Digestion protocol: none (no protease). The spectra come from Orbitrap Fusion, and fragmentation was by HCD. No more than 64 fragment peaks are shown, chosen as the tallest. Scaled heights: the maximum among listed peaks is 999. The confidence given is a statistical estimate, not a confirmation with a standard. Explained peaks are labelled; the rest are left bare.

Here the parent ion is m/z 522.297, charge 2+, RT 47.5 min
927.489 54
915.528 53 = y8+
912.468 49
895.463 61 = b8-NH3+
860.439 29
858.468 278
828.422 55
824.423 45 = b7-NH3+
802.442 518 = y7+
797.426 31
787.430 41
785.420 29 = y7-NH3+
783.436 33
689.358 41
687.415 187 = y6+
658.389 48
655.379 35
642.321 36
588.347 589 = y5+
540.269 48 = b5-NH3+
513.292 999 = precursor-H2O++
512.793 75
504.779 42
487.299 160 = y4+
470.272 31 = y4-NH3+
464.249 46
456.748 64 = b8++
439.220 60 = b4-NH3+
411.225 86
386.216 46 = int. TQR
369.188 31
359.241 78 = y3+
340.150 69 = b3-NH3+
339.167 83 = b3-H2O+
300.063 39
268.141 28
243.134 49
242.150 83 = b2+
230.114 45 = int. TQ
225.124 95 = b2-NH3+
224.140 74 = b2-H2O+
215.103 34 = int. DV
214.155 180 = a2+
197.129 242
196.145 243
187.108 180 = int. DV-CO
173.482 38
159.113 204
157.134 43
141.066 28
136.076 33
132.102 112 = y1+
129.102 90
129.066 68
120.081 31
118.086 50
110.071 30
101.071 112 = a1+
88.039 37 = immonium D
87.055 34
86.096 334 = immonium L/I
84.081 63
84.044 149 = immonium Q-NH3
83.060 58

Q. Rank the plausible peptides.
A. QLDVTQRAL
Est. probability: 0.99
Not ruled out: -

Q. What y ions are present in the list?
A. y1, y3, y4, y5, y6, y7 and y8.

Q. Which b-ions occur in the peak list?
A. b2 and b8.

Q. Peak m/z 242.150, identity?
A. Ion b2+ is the peak at m/z 242.150: the first 2 residues (QL), charge 1+.

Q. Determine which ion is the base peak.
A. At m/z 513.292 the ion is precursor-H2O++, which denotes the whole peptide after loss of water.